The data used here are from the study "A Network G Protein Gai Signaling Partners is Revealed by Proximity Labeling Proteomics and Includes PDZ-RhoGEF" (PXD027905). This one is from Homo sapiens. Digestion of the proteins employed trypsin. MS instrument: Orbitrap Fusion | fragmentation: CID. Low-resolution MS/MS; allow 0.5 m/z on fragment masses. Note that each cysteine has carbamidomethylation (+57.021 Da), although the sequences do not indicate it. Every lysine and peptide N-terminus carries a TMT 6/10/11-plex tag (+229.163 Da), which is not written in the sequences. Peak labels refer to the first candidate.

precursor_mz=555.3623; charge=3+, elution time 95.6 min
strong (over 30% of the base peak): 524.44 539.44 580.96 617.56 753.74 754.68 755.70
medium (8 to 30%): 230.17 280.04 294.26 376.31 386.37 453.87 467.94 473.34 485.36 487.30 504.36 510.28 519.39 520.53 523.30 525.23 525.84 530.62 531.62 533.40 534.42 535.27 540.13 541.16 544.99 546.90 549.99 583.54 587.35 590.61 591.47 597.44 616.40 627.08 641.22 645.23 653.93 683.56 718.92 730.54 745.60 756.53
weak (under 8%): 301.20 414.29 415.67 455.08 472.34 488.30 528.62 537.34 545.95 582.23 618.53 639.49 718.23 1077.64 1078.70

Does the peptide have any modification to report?
None.

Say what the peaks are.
[(376.31, "y(1) +K"), (504.36, "y(2) +Q"), (617.56, "y(3) +L"), (730.54, "y(4) +I"), (1077.64, "y(7) +PSY"), (539.44, "y(7)^2"), (587.35, "b(1) +K"), (294.26, "b(1)^2"), (386.37, "b(3)^2 +PS"), (467.94, "b(4)^2 +Y"), (524.44, "b(5)^2 +I"), (580.96, "b(6)^2 +L"), (645.23, "b(7)^2 +Q"), (487.30, "y(2)-NH3"), (618.53, "y(3) iso1"), (1078.70, "y(7) iso1")]

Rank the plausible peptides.
KPSYILQK
Posterior probability: 99%

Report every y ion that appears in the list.
y1, y2, y3, y4 and y7.

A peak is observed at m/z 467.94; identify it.
For m/z 467.94, the assignment is b(4)^2: the first 4 residues (KPSY), charge 2+.

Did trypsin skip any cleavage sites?
No missed cleavages.